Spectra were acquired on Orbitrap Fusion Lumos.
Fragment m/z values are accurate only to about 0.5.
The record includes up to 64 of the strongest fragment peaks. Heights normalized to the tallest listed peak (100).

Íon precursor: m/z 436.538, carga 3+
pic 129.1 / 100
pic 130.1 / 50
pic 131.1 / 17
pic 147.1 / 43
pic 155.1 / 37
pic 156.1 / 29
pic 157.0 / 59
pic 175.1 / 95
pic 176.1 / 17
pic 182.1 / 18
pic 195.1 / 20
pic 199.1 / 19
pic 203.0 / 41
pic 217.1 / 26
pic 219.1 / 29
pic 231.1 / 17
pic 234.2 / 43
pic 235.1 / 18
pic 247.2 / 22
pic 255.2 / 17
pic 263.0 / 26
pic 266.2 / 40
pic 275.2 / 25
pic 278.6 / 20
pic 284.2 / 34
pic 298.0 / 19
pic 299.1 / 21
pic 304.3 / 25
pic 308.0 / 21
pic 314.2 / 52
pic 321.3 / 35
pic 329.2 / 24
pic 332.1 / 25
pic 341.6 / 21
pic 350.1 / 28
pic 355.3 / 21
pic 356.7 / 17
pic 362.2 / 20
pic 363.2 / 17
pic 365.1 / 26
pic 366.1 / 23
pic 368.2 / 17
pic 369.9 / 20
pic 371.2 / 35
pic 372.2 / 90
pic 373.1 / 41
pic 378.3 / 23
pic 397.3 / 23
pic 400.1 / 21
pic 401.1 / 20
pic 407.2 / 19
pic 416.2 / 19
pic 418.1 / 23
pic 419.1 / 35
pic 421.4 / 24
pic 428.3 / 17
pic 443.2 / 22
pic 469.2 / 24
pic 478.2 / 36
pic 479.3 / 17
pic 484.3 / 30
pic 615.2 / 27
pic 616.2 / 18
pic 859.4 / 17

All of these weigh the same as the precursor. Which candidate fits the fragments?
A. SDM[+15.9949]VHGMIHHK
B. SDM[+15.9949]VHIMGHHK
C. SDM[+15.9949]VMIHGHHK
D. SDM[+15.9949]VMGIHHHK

Selected: C, SDM[+15.9949]VMIHGHHK.

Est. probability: 0.90
Runners-up: SDMVM[+15.9949]IHGHHK [0.05]
Peak assignments for the first candidate:
m/z 147.1: y(1)
m/z 284.2: y(2)
m/z 478.2: y(4)
m/z 615.2: y(5)
m/z 859.4: y(7)
m/z 203.0: b(2)
m/z 350.1: b(3)
m/z 129.1: y(1)-H2O
m/z 266.2: y(2)-H2O
m/z 175.1: a(2)